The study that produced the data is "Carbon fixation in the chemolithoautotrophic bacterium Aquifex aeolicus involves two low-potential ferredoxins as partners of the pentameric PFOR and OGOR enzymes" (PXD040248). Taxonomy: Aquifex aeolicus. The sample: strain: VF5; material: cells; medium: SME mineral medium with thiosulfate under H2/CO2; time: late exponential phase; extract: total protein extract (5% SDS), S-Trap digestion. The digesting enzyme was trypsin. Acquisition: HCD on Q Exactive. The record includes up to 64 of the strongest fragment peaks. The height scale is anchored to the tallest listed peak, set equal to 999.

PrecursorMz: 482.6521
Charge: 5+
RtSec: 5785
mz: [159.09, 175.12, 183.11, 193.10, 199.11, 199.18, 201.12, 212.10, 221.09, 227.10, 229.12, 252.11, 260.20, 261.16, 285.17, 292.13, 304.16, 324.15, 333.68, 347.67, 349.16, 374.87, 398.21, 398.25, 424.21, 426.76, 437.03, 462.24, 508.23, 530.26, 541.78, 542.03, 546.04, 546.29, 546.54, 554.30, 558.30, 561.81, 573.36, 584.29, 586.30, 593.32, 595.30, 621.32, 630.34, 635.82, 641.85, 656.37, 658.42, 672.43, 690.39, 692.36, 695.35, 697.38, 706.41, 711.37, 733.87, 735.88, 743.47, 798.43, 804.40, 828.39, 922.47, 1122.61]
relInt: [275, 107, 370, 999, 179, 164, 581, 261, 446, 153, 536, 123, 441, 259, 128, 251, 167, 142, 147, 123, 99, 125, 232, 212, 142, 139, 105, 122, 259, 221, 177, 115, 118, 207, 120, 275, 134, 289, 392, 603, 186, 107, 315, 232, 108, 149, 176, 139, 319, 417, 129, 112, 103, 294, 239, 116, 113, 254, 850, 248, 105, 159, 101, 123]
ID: IDPEKEINPNHPNLTIWHNK
Confidence: confident, 99%
Could also be: none found
Elemental formula: C108H165N31O32
Calculated mass: 2408.2237 Da
Mass error: +0.2 ppm
Explained intensity: 32%
Backbone bonds with an ion: 11 of 19
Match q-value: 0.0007
Protein's organism: Aquifex aeolicus
Order not fixed by the main ion series: I1-D2, E4-N8, P9-N10, N13-L14, N19-K20
Fragment ions: 159.09 immonium W; 201.12 a2; 229.12 b2; 261.16 y2; 347.67 b6-H2O^2; 349.16 internal-PNH; 374.87 y9^3; 398.21 y3; 462.24 b12^3; 561.81 y9^2; 584.29 y4; 621.32 y10-H2O^2; 630.34 y10^2; 635.82 b11-NH3^2; 695.35 y17^3; 697.38 y5; 711.37 internal-PEKEIN; 735.88 y12^2; 798.43 y6; 1122.61 y9